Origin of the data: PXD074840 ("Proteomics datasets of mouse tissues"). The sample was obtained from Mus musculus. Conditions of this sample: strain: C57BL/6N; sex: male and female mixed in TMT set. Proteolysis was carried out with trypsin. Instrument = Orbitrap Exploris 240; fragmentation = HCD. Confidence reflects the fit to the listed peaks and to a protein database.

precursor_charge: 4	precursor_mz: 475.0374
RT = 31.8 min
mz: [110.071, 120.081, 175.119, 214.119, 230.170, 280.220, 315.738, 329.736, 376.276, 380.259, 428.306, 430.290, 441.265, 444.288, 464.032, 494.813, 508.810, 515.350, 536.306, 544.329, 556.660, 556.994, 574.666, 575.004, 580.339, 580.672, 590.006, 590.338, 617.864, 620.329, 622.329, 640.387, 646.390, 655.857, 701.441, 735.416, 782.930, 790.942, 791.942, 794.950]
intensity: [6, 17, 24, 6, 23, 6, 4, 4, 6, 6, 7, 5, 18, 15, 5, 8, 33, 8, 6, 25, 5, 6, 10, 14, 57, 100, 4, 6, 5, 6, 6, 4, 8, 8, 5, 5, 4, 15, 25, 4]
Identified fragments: 175.119 (y1 +R), 441.265 (y5^2+), 655.857 (y9^2+), 329.736 (b2^2+ +[+229.1629]-K[+229.1629]A), 380.259 (b3^2+ +T), 444.288 (b4^2+ +Q), 508.810 (b5^2+ +E), 544.329 (b6^2+ +A), 617.864 (b7^2+ +F), 515.350 (y2-17), 646.390 (y3-17), 120.081 (Imm-F), 230.170 (intact tag)
Possible identities:
1. [+229.1629]-K[+229.1629]ATQEAFMK[+229.1629]R, probability 99%
Modifications: a TMT 6/10/11-plex tag on the N-terminus, a TMT 6/10/11-plex tag on K1 and a TMT 6/10/11-plex tag on K9
Elemental formula: C76[13C]12H148N19[15N]3O21S
Calculated monoisotopic mass: 1896.1224 Da
Precursor error: -1.0 ppm
Cleavages seen: 8 of 9
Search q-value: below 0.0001
Protein: Fructose-bisphosphate aldolase B (Aldob, Q91Y97)
Position in protein: 322-331
Taxon: Mus musculus
Neutral mass: 1896.120 Da